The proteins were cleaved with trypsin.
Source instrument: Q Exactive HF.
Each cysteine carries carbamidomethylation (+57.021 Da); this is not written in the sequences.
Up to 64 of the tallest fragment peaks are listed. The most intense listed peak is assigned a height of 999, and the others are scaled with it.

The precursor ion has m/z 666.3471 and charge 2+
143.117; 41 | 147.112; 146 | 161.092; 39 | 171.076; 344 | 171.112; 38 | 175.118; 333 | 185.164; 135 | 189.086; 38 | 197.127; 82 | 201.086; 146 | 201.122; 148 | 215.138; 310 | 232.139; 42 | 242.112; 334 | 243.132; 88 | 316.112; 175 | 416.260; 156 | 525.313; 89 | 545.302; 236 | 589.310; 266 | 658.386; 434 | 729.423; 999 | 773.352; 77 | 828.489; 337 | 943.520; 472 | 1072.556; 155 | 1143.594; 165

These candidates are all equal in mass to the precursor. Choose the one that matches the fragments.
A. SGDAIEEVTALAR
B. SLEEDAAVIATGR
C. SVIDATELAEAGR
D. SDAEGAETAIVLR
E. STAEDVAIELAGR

Option E.

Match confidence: secure
Interpreted peaks:
  143.117 int. VA-CO
  161.092 a(2)
  171.076 b(2)-H2O
  171.112 int. VA
  175.118 y(1)
  189.086 b(2)
  201.086 int. AE
  215.138 int. IE-CO
  232.139 y(2)
  242.112 b(3)-H2O
  243.132 int. IE
  316.112 int. AED
  416.260 y(4)
  545.302 y(5)
  658.386 y(6)
  729.423 y(7)
  828.489 y(8)
  943.520 y(9)
  1072.556 y(10)
  1143.594 y(11)